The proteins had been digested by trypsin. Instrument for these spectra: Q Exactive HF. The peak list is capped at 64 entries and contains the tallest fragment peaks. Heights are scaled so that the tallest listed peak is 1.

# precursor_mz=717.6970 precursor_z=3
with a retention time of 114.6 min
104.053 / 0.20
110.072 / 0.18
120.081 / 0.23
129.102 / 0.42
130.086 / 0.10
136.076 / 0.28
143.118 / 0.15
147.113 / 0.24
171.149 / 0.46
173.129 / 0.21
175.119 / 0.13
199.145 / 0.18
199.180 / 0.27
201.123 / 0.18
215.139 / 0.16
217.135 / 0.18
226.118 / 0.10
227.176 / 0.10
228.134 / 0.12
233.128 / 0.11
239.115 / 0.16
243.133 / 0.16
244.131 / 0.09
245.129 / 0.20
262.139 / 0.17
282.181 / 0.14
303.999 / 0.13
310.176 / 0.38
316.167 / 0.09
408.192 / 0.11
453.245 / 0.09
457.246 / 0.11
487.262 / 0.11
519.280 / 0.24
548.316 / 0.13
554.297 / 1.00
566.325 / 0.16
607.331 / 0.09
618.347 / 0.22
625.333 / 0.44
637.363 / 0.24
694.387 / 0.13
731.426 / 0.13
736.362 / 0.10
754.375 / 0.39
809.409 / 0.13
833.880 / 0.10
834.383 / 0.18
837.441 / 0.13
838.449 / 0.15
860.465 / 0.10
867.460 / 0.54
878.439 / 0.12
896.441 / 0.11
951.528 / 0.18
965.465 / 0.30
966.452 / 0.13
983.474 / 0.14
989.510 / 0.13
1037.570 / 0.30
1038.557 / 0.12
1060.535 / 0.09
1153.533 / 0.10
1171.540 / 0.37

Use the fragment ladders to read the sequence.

Precursor at m/z 717.6970 and 3+, hence neutral mass 2150.069 Da.

Starting from water plus a proton (19.018), the y series reads from the C-terminus:
y1 147.113: +128.095 = K
y2 310.176: +163.063 = Y
y3 457.246: +147.070 = F
y4 554.297: +97.051 = P
y5 625.333: +71.036 = A
y6 754.375: +129.042 = E
y7 867.460: +113.085 = L/I
y9 1037.570: +170.110 = a gap (could be A + V, or G + L/I, in either order)
Difference between MH+ and the last y ion: 1113.51 = a gap of unknown composition

b series, read from the N-terminus, starting from a proton (1.007):
b2 239.115: +238.108 = a gap (could be H + T, in either order)
b4 453.245: +214.130 = a gap (could be L/I + T, in either order)
b5 566.325: +113.080 = L/I
b6 637.363: +71.038 = A
b7 694.387: +57.024 = G
b8 809.409: +115.022 = maybe D
b9 896.441: +87.032 = S
b10 983.474: +87.033 = S
b12 1171.540: +188.066 = a gap (could be G + M, or S + T, in either order)

From b 983.474, y 1037.570 and the neutral mass: 131.04 = M
From b 1171.540, y 1037.570 and the neutral mass: 57.03 = G
From b 1171.540, y 867.460 and the neutral mass: 113.08 = L/I

Together the steps give {238.108}{214.130}LAG{115.022}SSMGLLEAPFYK, with each open stretch written as its mass. L = Leu or Ile.

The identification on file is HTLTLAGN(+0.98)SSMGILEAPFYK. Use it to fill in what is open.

- HT: calculated 238.107, observed 238.108
- LT: calculated 214.132, observed 214.130
- N(+0.98): calculated 115.027, observed 115.022
The peptide's calculated mass is 2150.072 Da.

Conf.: secure, 99%
Assigned peaks:
- 104.05: immonium M
- 110.07: immonium H
- 120.08: immonium F
- 129.10: y1-H2O+
- 130.09: y1-NH3+
- 136.08: immonium Y
- 147.11: y1+
- 199.18: int IL-CO
- 215.14: int TL
- 217.14: int PF-CO
- 227.18: int IL
- 239.12: b2+
- 243.13: int LE
- 245.13: int PF
- 310.18: y2+
- 316.17: int APF
- 408.19: int PFY
- 453.25: b4+
- 457.25: y3+
- 519.28: y9++
- 548.32: b5-H2O+
- 554.30: y4+
- 566.33: b5+
- 625.33: y5+
- 637.36: b6+
- 694.39: b7+
- 736.36: y6-H2O+
- 754.38: y6+
- 809.41: b8+
- 867.46: y7+
- 878.44: b9-H2O+
- 896.44: b9+
- 965.47: b10-H2O+
- 966.45: b10-NH3+
- 983.47: b10+
- 1037.57: y9+
- 1153.53: b12-H2O+
- 1171.54: b12+